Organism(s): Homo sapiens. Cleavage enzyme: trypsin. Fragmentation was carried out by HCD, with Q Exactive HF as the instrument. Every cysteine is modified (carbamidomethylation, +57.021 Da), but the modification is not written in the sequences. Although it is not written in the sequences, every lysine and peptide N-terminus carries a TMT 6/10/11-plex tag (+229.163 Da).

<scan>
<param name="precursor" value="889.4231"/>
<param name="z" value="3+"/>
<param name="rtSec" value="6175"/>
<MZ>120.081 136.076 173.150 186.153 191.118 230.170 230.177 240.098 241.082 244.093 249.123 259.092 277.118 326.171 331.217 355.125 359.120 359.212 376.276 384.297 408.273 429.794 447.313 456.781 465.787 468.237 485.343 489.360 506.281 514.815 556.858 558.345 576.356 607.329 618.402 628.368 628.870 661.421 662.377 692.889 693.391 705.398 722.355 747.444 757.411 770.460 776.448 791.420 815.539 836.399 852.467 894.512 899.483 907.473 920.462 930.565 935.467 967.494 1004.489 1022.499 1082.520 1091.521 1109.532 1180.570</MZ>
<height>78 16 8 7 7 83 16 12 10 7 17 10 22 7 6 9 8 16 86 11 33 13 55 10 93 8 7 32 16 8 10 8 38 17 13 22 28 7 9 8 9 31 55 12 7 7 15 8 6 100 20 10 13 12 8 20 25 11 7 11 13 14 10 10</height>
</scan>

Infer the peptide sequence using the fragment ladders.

The precursor is at m/z 889.4231, its charge is 3+, and its neutral mass is 2665.247 Da.

y ladder (C-terminus first), start = water + proton (19.018):
y1 376.276: +357.258 = K(+229.16)
y2 447.313: +71.037 = A
y3 576.356: +129.043 = E
y4 705.398: +129.042 = E
y5 852.467: +147.069 = F
y6 967.494: +115.027 = D
y7 1082.520: +115.026 = D
Subtract the last y ion from the whole peptide (MH+): 1583.73 = a stretch of undetermined residues

The b ions, taken from the N-terminus, build up from a proton (1.007):
b1 359.212: +358.205 = E with the terminal +229.16
b2 506.281: +147.069 = F
b3 607.329: +101.048 = T
b4 722.355: +115.026 = D
b5 836.399: +114.044 = N
b6 935.467: +99.068 = V
b7 1022.499: +87.032 = S
b8 1109.532: +87.033 = S
b9 1180.570: +71.038 = A

b 1180.570 plus y 1082.520 differs from the neutral mass plus two protons by 404.17 = a stretch of undetermined residues

Partial sequence: EFTDNVSSA[404.17 Da]DDFEEAK.

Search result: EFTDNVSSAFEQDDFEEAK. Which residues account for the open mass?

404.17 Da is FEQ, whose residues add up to 404.170.
Whole peptide: calculated 2665.244 Da, measured 2665.247.

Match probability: 99%
Peak annotations:
836.399: b5
376.276: y1
230.170: tag ion
120.081: imm(F)
722.355: b4
447.313: y2
576.356: y3
705.398: y4
935.467: b6
277.118: FE internal
852.467: y5
607.329: b3
249.123: FT internal
359.212: b1
506.281: b2
1091.521: b8-H2O
1082.520: y7
907.473: a6
967.494: y6
1022.499: b7
1180.570: b9
241.082: EE-H2O internal
259.092: EE internal
1109.532: b8
558.345: y3-H2O
359.120: QDD internal
1004.489: b7-H2O
244.093: QD internal
331.217: a1